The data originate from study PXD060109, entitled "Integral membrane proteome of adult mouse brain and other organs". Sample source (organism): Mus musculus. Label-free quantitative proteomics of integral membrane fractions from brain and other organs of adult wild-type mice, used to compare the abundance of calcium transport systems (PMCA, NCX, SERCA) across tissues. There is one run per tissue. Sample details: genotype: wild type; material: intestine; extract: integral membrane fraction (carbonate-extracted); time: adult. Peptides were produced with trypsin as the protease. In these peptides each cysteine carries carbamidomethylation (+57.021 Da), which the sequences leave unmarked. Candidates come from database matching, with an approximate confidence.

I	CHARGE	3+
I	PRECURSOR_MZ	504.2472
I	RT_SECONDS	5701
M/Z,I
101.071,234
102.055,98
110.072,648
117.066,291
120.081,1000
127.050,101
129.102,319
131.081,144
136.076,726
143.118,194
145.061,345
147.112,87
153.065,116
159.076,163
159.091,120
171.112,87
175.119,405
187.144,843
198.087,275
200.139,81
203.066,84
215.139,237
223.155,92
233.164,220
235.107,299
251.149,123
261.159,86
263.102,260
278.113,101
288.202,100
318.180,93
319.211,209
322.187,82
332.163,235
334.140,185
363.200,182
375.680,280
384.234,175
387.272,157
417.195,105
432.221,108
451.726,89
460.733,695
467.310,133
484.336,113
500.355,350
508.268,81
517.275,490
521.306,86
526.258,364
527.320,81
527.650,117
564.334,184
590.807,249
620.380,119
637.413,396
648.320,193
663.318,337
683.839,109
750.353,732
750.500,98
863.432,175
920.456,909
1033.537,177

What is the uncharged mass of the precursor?
Mass (neutral) 1509.720 Da, computed as (m/z − 1.00728) × 3.

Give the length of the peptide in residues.
14 residues in total.

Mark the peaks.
{"y1": 175.12, "y3": 363.20, "y4": 526.26, "y5": 663.32, "y5++": 332.16, "y6": 750.35, "y6++": 375.68, "y7": 863.43, "y7++": 432.22, "y8": 920.46, "y8++": 460.73, "y9": 1033.54, "y9++": 517.28, "y10++": 590.81, "y11++": 648.32, "y12++": 683.84, "b2": 145.06, "y8-H2O++": 451.73, "y9-H2O++": 508.27, "b2-H2O": 127.05, "b3-H2O": 198.09, "a2": 117.07, "SA-CO internal": 131.08, "LG-CO internal": 143.12, "SA internal": 159.08, "LG internal": 171.11, "FL-CO internal": 233.16, "DF-CO internal": 235.11, "FL internal": 261.16, "DF internal": 263.10, "FLG internal": 318.18, "ADF internal": 334.14, "H immonium": 110.07, "F immonium": 120.08, "Y immonium": 136.08}

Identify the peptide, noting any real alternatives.
GSADFLGLSHYTSR
Posterior probability: 99%

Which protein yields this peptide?
Lactase/phlorizin hydrolase (Lct, F8VPT3), residues 678 to 691.